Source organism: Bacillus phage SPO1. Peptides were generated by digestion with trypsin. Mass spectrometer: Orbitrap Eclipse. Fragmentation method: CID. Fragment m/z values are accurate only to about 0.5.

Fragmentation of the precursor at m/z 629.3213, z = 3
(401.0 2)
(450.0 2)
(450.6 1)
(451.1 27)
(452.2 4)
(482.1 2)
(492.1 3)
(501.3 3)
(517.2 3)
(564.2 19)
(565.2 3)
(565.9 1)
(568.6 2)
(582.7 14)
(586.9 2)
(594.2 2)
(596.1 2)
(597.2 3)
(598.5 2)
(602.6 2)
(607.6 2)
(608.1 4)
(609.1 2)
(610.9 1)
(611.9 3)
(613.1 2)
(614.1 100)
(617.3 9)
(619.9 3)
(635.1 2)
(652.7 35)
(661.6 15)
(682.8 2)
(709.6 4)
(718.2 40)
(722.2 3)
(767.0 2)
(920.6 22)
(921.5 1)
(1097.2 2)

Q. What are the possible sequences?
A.
#1 [TMTpro]-M[Oxidation]DAESM[Oxidation]YSALK[TMTpro]	confident, 99%

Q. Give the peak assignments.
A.
* 451.1 = y1
* 564.2 = y2
* 635.1 = y3
* 722.2 = y4
* 767.0 = b4
* 501.3 = b6²⁺
* 582.7 = b7²⁺
* 661.6 = b9²⁺
* 492.1 = b6-H2O²⁺
* 652.7 = b9-H2O²⁺
* 617.3 = y3-H2O or b8-H2O²⁺
* 718.2 = b10²⁺ or y10²⁺
* 565.2 = y2 M+1